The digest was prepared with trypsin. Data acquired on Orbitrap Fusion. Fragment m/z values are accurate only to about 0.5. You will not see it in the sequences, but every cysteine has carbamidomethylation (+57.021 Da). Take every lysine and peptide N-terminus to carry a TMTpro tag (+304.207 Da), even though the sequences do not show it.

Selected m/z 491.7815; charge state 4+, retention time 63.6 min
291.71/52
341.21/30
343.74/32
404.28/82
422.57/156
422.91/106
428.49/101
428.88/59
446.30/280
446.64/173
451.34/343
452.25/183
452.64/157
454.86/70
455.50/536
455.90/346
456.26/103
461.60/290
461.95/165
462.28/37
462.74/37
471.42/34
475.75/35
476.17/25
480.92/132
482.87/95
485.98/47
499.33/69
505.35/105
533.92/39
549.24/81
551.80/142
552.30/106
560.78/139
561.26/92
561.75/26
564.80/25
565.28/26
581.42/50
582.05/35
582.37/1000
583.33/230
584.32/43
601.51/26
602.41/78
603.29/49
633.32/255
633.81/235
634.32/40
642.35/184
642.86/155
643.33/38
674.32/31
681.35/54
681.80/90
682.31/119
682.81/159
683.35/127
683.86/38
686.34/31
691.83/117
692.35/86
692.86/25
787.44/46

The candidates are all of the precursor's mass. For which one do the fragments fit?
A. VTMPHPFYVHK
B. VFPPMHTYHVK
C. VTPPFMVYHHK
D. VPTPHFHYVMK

(D)
How many b and y ions match? 5 for A, 6 for B, 8 for C and 19 for D.

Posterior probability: 99%
Peak identities: y1+ at 451.34, y2+ at 582.37, y6++ at 564.80, y8++ at 681.80, b1+ at 404.28, b3+ at 602.41, b7++ at 560.78, b8++ at 642.35, b9++ at 691.83, y7++ or b8-H2O++ at 633.32, y2+ iso1 at 583.33